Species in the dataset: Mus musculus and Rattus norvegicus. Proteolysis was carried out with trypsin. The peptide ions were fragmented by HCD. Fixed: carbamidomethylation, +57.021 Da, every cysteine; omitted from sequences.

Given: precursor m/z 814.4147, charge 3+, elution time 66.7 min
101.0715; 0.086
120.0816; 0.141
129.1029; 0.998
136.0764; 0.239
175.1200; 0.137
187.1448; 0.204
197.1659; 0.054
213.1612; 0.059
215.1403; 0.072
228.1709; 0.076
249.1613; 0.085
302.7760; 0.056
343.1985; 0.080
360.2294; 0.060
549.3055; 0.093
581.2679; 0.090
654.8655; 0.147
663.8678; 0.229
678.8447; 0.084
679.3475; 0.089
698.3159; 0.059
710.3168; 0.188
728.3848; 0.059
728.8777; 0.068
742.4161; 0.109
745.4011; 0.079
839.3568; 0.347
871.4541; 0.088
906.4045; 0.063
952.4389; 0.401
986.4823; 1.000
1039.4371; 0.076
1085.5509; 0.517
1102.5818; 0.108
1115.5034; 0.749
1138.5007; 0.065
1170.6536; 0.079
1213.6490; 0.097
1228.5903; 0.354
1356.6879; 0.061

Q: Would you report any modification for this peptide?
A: None.

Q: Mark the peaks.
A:
- y1 +R, 175.1200
- y4 +NYE, 581.2679
- y5 +E, 710.3168
- y6 +E, 839.3568
- y7 +L, 952.4389
- y8 +Y, 1115.5034
- y9 +I, 1228.5903
- y10 +K, 1356.6879
- y10²⁺, 678.8447
- y11²⁺ +V, 728.3848
- b6, 742.4161
- b7 +E, 871.4541
- b8 +D, 986.4823
- b9 +V, 1085.5509
- b10 +K, 1213.6490
- b11²⁺ +I, 663.8678
- b12²⁺ +Y, 745.4011
- b11-H2O²⁺, 654.8655
- internal-VK, 228.1709
- internal-DVK, 343.1985
- immonium Y, 136.0764
- y10²⁺ M+1, 679.3475

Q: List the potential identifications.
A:
#1 TRLELEEDVKIYLEENYER - 0.99

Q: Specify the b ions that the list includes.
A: b6, b7, b8, b9, b10, b11 and b12.